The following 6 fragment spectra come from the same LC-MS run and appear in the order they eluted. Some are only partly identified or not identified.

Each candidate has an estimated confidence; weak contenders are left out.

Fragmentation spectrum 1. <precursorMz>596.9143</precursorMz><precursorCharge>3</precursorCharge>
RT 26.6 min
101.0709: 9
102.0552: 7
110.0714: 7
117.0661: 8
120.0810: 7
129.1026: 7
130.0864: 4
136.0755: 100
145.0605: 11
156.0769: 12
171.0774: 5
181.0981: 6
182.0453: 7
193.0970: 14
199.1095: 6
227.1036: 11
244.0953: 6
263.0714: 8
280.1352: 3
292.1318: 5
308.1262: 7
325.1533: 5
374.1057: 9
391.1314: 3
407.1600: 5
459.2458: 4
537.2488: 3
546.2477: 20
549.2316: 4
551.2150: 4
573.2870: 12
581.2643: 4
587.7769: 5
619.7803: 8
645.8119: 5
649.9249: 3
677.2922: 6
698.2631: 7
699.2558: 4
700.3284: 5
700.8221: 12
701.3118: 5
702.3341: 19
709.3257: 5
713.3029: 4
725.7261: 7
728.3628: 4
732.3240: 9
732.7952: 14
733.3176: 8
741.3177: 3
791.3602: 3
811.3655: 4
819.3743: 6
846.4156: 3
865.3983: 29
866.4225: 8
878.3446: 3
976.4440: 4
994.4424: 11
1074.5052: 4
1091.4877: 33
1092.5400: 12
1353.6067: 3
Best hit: SGYQDM(+15.99)PEYENFRH
Match probability: 0.99
Neutral mass: 1787.721 Da
Annotation: Imm-Q (101.0709) | Imm-E (102.0552) | Imm-H (110.0714) | a2 (117.0661) | Imm-F (120.0810) | Imm-Y (136.0755) | b2 (145.0605) | y1 (156.0769) | int(PE-CO) (199.1095) | int(PE) (227.1036) | int(QD) (244.0953) | int(DM(+15.99)) (263.0714) | int(YQ) (292.1318) | b3 (308.1262) | int(QDM(+15.99)) (391.1314) | int(YQD) (407.1600) | y3 (459.2458) | y8-H2O++ (537.2488) | y8++ (546.2477) | b5 (551.2150) | y4 (573.2870) | y10++ (677.2922) | y5 (702.3341) | y11-NH3++ (732.7952) | y11++ (741.3177) | y6 (865.3983) | y7-H2O (976.4440) | y7 (994.4424) | y8 (1091.4877)

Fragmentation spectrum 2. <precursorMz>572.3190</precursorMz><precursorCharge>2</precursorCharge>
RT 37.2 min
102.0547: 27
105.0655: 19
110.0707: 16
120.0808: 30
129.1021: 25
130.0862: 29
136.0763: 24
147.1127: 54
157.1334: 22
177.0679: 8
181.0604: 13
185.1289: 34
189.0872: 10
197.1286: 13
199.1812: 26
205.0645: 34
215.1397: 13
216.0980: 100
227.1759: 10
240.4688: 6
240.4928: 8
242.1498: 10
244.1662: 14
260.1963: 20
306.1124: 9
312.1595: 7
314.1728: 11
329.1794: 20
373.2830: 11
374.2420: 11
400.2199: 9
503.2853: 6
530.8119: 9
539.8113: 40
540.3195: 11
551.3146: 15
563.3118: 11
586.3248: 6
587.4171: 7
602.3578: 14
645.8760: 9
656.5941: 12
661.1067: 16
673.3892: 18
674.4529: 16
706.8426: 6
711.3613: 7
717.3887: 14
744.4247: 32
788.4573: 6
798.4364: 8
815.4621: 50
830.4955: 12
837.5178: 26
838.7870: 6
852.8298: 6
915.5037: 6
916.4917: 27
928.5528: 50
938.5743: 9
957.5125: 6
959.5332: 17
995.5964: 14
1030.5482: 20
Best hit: SQLAAAVENLK
Match probability: 0.99
Neutral mass: 1142.623 Da
Annotation: Imm-E (102.0547) | y1-H2O (129.1021) | y1-NH3 (130.0862) | y1 (147.1127) | b2 (216.0980) | int(AAV) (242.1498) | y2 (260.1963) | b3-NH3 (312.1595) | b3 (329.1794) | y3 (374.2420) | b4 (400.2199) | y4 (503.2853) | prec-H2O++ (563.3118) | y5 (602.3578) | y6 (673.3892) | y7 (744.4247) | y8-NH3 (798.4364) | y8 (815.4621) | y9 (928.5528)

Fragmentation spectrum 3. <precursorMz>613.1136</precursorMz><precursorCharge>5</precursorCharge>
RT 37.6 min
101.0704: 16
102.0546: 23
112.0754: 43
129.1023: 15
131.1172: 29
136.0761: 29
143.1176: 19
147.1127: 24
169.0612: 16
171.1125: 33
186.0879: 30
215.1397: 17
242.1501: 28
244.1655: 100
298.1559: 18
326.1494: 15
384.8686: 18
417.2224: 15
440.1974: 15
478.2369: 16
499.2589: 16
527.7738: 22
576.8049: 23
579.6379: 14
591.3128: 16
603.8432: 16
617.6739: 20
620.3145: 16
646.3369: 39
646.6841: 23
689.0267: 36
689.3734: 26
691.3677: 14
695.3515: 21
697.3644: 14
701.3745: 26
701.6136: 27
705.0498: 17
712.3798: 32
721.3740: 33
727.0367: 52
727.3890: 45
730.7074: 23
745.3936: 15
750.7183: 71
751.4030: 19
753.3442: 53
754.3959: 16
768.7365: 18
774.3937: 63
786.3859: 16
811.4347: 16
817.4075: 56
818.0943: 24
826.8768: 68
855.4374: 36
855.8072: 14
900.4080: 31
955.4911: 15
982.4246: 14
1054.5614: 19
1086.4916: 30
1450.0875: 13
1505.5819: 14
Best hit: LQQELEAANQSLAELRDQRQGERLEH
Match probability: 0.90
Neutral mass: 3060.532 Da
Annotation: Imm-Q (101.0704) | Imm-E (102.0546) | b2 (242.1501) | y9+++ (384.8686) | b4 (499.2589) | y9++ (576.8049) | y14+++ (579.6379) | y16+++ (646.3369) | y17+++ (689.0267) | y18+++ (727.0367) | y19+++ (750.7183) | y20+++ (774.3937) | y21+++ (817.4075) | b17++ (955.4911)

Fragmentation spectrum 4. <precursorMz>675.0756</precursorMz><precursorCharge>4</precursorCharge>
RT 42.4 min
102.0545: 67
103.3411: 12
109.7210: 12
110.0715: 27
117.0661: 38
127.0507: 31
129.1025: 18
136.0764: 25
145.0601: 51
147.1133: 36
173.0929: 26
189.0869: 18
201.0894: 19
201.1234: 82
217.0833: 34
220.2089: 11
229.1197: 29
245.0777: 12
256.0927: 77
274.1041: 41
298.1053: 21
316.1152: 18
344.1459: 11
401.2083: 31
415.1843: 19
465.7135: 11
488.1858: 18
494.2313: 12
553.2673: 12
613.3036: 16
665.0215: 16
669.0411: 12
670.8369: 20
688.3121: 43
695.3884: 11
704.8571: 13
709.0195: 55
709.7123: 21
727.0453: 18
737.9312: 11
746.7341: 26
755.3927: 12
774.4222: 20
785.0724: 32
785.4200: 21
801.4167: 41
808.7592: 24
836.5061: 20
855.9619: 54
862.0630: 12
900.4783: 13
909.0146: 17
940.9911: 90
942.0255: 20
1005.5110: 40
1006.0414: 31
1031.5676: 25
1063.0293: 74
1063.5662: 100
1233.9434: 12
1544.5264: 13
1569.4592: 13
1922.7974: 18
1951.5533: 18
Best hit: GSEADIDEGLYSRQLYVLGHEAM(+15.99)K
Match probability: 0.90
Neutral mass: 2696.273 Da
Annotation: Imm-E (102.0545) | Imm-H (110.0715) | a2 (117.0661) | b2-H2O (127.0507) | y1-H2O (129.1025) | Imm-Y (136.0764) | b2 (145.0601) | y1 (147.1133) | b3-H2O (256.0927) | b3 (274.1041) | int(EAD-H2O) (298.1053) | int(EAD) (316.1152) | int(DID) (344.1459) | int(ADID) (415.1843) | y4 (494.2313) | y6 (688.3121) | y18+++ (709.0195) | y16++ (940.9911) | b18++ (1005.5110) | y18++ (1063.0293)

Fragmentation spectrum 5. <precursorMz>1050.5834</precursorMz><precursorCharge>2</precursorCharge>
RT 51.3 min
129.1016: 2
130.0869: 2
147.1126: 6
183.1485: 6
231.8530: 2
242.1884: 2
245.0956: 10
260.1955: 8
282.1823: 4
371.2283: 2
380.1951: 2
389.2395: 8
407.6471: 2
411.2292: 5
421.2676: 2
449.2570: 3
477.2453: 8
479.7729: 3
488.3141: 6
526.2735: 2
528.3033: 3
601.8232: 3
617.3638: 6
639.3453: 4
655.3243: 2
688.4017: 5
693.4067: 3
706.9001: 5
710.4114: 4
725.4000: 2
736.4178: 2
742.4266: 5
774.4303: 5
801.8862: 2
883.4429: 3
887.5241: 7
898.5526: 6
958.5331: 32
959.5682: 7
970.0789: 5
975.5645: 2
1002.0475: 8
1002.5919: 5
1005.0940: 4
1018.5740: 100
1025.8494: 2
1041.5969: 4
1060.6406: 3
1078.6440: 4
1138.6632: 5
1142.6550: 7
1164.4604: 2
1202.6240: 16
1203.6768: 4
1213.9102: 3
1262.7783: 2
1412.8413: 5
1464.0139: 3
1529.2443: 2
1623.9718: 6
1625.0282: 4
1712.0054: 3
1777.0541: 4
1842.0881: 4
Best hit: PPGGPAPTVLAPM(+15.99)PLAEVELK
Match probability: 0.90
Neutral mass: 2099.152 Da
Annotation: y1-H2O (129.1016) | y1-NH3 (130.0869) | y1 (147.1126) | y2-H2O (242.1884) | y2 (260.1955) | int(LAP) (282.1823) | y3-H2O (371.2283) | int(PGGPA) (380.1951) | y3 (389.2395) | b6 (477.2453) | b11 (958.5331) | y20++ (1002.0475) | prec-CH4SO++ (1018.5740) | b13 (1202.6240)

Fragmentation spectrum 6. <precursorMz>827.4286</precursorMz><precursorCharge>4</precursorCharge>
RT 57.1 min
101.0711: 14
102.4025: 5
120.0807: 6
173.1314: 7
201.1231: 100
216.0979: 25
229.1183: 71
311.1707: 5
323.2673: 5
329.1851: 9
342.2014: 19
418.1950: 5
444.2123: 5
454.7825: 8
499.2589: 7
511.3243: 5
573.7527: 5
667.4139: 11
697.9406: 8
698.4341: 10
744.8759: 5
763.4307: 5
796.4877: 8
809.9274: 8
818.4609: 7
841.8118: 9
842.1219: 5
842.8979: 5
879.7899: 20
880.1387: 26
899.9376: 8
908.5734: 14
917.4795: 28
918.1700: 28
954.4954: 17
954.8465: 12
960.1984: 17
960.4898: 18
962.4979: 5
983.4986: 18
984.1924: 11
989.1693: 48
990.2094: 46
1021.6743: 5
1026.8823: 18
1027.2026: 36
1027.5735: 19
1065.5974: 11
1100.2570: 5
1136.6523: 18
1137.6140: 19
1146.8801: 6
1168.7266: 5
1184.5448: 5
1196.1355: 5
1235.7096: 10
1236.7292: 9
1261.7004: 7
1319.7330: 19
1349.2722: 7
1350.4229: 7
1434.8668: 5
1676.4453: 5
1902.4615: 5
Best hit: DLLSQLDDQYSRFSLENNFLLQHNIRK
Match probability: 0.60
Neutral mass: 3305.685 Da
Annotation: Imm-Q (101.0711) | Imm-F (120.0807) | a2 (201.1231) | b2 (229.1183) | int(LSQ) (329.1851) | b3 (342.2014) | int(SQLD) (444.2123) | y7++ (454.7825) | y8++ (511.3243) | y5 (667.4139) | y12++ (763.4307) | y21+++ (879.7899) | y22+++ (917.4795) | y24+++ (989.1693) | y25+++ (1026.8823) | y9 (1168.7266)

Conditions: Sample origin: Homo sapiens. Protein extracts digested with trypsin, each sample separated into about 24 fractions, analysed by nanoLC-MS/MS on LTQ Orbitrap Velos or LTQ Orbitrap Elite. The spectra were recorded with HCD fragmentation.